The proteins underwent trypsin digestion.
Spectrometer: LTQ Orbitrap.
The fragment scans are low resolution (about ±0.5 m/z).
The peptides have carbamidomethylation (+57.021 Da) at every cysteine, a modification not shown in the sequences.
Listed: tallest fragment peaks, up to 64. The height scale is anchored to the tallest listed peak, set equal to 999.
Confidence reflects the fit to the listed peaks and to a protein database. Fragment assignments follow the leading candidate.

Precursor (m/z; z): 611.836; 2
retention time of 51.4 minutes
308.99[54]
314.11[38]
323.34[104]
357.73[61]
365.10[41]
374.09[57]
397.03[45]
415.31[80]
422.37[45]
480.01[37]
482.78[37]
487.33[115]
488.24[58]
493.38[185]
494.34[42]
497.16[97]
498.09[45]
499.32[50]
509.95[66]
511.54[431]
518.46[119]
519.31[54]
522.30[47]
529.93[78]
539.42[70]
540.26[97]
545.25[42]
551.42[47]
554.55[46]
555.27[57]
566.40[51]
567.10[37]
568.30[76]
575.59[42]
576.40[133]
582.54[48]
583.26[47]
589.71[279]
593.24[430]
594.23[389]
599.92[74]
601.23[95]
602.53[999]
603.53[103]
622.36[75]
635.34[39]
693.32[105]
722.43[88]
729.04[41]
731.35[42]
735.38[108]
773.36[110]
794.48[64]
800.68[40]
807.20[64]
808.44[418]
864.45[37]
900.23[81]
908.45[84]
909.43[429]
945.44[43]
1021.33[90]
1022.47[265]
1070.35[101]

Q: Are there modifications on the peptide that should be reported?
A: Yes, the peptide carries a heavy SILAC label on K12.

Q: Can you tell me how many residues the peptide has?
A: A total of 12 residues.

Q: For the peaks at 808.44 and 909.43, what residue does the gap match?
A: Between the peaks lies a gap of 100.99, matching threonine (T), for which the residue mass is 101.05.

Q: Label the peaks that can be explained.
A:
323.34,y3
493.38,y5
622.36,y6
693.32,y7
808.44,y8
909.43,y9
1022.47,y10
511.54,y10^2
576.40,y11^2
314.11,b3
415.31,b4
601.23,b6
900.23,b9
1070.35,b11
397.03,b4-18
583.26,b6-18
602.53,precursor-18^2
494.34,y5+i

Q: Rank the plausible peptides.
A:
* AEITDAEGLGLK[+6.0201]	very strong, 99%